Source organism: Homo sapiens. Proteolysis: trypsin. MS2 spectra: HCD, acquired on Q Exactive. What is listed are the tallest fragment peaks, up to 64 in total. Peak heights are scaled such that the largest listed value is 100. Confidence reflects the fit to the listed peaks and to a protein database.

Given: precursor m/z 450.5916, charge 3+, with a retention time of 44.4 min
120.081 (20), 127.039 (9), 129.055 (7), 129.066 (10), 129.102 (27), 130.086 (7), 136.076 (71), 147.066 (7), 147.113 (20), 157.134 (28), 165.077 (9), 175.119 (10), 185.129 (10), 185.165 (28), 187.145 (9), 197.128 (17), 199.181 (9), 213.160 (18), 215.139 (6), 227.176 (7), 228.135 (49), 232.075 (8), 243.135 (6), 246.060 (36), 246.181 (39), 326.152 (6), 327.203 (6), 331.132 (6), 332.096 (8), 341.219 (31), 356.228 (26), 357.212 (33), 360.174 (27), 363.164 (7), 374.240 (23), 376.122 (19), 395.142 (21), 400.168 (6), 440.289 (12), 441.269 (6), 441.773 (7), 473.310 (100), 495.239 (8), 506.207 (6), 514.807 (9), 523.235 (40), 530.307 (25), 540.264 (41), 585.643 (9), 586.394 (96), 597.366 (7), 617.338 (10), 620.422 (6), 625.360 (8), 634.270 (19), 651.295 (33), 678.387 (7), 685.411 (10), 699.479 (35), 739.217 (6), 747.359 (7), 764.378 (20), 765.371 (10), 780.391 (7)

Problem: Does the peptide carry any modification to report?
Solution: Yes. Modification(s): carbamidomethylation on C2.

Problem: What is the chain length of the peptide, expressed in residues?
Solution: 11 amino acid residues.

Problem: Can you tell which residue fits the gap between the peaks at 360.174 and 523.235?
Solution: The gap equals 163.061 and corresponds to tyrosine (Y), which has a residue mass of 163.063.

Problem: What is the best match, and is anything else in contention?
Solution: KC[+57.0215]AYQILVQVK [very high, 99%]

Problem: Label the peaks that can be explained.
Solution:
| m/z | ion |
|---|---|
| 147.113 | y1 |
| 246.181 | y2 |
| 374.240 | y3 |
| 473.310 | y4 |
| 586.394 | y5 |
| 699.479 | y6 |
| 360.174 | b3 |
| 523.235 | b4 |
| 651.295 | b5 |
| 326.152 | b5^2+ |
| 764.378 | b6 |
| 129.102 | y1-H2O |
| 130.086 | y1-NH3 |
| 356.228 | y3-H2O |
| 357.212 | y3-NH3 |
| 506.207 | b4-NH3 |
| 634.270 | b5-NH3 |
| 747.359 | b6-NH3 |
| 495.239 | a4 |
| 185.165 | LV-CO internal |
| 199.181 | IL-CO internal |
| 213.160 | LV internal |
| 227.176 | IL internal |
| 228.135 | VQ internal |
| 232.075 | C[+57.0215]A internal |
| 327.203 | VQV internal |
| 341.219 | LVQ internal |
| 395.142 | C[+57.0215]AY internal |
| 440.289 | LVQV internal |
| 136.076 | imm Y |

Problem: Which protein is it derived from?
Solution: Serine/threonine-protein phosphatase 5 (PPP5C, P53041), residues 207 to 217.

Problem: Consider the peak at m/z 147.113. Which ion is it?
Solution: The ion y1 gives the peak at m/z 147.113; it corresponds to the last residue (K), charge 1+.

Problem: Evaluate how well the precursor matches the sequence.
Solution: Referenced to the computed m/z of 450.5918, the error is -0.5 ppm.

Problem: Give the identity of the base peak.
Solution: m/z 473.310 is assigned as y4, that is, the last 4 residues (VQVK), charge 1+.